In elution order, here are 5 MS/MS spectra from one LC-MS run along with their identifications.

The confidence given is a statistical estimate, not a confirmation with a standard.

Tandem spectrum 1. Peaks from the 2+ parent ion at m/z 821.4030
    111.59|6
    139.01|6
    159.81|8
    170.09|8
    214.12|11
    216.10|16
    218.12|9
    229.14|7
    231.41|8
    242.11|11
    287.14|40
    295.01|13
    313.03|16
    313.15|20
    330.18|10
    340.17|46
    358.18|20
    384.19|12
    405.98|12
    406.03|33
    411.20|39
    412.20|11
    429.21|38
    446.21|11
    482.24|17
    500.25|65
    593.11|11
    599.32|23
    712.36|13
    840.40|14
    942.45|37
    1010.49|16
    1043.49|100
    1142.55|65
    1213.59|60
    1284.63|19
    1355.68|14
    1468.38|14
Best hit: SGAAAAAVTTETAQHAQG, 90%
Formula: C66H108N22O27
Monoisotopic mass: 1640.7754 Da
Bond coverage: 8 of 17
What each peak is: {"internal AAA": 214.12, "b3": 216.10, "b4": 287.14, "a5": 330.18, "b5-H2O": 340.17, "b5": 358.18, "b6-H2O": 411.20, "y4": 412.20, "b6": 429.21, "b7-H2O": 482.24, "b7": 500.25, "b8": 599.32, "y9": 942.45, "y10": 1043.49, "y11": 1142.55, "y12": 1213.59, "y13": 1284.63, "y14": 1355.68}

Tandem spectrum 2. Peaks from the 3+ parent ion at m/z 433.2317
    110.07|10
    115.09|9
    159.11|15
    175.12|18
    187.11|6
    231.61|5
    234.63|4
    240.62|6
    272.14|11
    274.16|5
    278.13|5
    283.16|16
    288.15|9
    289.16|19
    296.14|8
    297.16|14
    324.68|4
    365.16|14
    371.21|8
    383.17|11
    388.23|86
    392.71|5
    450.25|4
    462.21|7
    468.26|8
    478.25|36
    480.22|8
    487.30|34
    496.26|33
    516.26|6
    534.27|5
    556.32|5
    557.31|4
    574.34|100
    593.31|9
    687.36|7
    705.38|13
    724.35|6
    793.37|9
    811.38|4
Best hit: SAHSLPMSVVNR, 99%
Formula: C54H92N18O17S
Monoisotopic mass: 1296.6609 Da
Bond coverage: 9 of 11
What each peak is: {"immonium H": 110.07, "internal SV-CO": 159.11, "y1": 175.12, "internal SV": 187.11, "y2-NH3": 272.14, "b3-H2O": 278.13, "b6-H2O 2+": 288.15, "y2": 289.16, "b3": 296.14, "b6 2+": 297.16, "b4-H2O": 365.16, "y3-NH3": 371.21, "b4": 383.17, "y3": 388.23, "y7-H2O 2+": 392.71, "a5": 468.26, "b5-H2O": 478.25, "y4": 487.30, "b5": 496.26, "y5-H2O": 556.32, "y5-NH3": 557.31, "y5": 574.34, "b6": 593.31, "y6-H2O": 687.36, "y6": 705.38, "b7": 724.35, "b8-H2O": 793.37, "b8": 811.38}

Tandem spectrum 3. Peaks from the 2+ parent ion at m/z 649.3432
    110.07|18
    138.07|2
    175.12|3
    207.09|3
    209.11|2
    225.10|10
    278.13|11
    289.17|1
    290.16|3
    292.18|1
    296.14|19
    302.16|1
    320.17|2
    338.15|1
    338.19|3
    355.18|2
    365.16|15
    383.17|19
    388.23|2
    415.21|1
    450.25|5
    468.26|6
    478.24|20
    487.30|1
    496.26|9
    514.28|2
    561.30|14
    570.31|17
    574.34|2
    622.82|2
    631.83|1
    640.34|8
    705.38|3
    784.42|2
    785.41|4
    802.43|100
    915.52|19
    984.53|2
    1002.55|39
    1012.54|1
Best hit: SAHSLPMSVVNR, 99%
Formula: C54H92N18O17S
Monoisotopic mass: 1296.6609 Da
Bond coverage: 10 of 11
What each peak is: {"immonium H": 110.07, "y1": 175.12, "internal HS-H2O": 207.09, "internal AH": 209.11, "internal HS": 225.10, "b3-H2O": 278.13, "y2": 289.17, "b3": 296.14, "internal HSL-H2O": 320.17, "internal HSL": 338.19, "a4": 355.18, "b4-H2O": 365.16, "b4": 383.17, "y3": 388.23, "internal PMSV": 415.21, "a5": 468.26, "b5-H2O": 478.24, "y4": 487.30, "b5": 496.26, "y10-H2O 2+": 561.30, "y10 2+": 570.31, "y5": 574.34, "parent-H2O 2+": 640.34, "y6": 705.38, "y7-H2O": 784.42, "y7-NH3": 785.41, "y7": 802.43, "y8": 915.52, "y9-H2O": 984.53, "y9": 1002.55}

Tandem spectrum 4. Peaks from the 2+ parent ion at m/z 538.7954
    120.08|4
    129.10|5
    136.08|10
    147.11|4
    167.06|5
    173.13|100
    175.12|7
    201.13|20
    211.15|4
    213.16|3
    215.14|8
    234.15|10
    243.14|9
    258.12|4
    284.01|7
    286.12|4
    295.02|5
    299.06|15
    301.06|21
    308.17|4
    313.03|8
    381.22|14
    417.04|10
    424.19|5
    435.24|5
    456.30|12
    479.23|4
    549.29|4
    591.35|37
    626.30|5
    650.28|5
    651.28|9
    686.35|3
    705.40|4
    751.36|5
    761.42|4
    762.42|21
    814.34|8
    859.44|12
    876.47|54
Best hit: SLNGNPLFSK, 99%
Formula: C48H77N13O15
Monoisotopic mass: 1075.5662 Da
Bond coverage: 7 of 9
What each peak is: {"immonium F": 120.08, "y1-H2O": 129.10, "y1": 147.11, "a2": 173.13, "b2": 201.13, "internal PL": 211.15, "y2": 234.15, "internal NGN": 286.12, "y3": 381.22, "y5": 591.35, "y6": 705.40, "y7": 762.42, "y8-NH3": 859.44, "y8": 876.47}

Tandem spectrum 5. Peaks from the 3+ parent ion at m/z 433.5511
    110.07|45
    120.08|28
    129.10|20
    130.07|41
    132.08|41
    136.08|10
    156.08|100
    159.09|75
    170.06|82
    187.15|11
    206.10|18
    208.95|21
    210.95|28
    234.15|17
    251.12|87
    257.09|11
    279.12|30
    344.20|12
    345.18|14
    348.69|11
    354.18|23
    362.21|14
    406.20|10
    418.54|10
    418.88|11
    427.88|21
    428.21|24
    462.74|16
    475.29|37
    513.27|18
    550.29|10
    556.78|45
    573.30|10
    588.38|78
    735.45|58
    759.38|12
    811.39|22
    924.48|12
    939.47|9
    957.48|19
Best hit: WSTIDRWPTH, 99%
Formula: C60H83N17O16
Monoisotopic mass: 1297.6204 Da
Bond coverage: 8 of 9
What each peak is: {"immonium H": 110.07, "y1": 156.08, "immonium W": 159.09, "y5 2+": 348.69, "y3": 354.18, "y6 2+": 406.20, "parent-NH3 3+": 427.88, "parent-NH3 3+ isotope": 428.21, "y7 2+": 462.74, "y8 2+": 513.27, "y9 2+": 556.78, "b6": 759.38, "y6": 811.39, "y7": 924.48}

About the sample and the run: Species: Homo sapiens. The fragmentation method was HCD.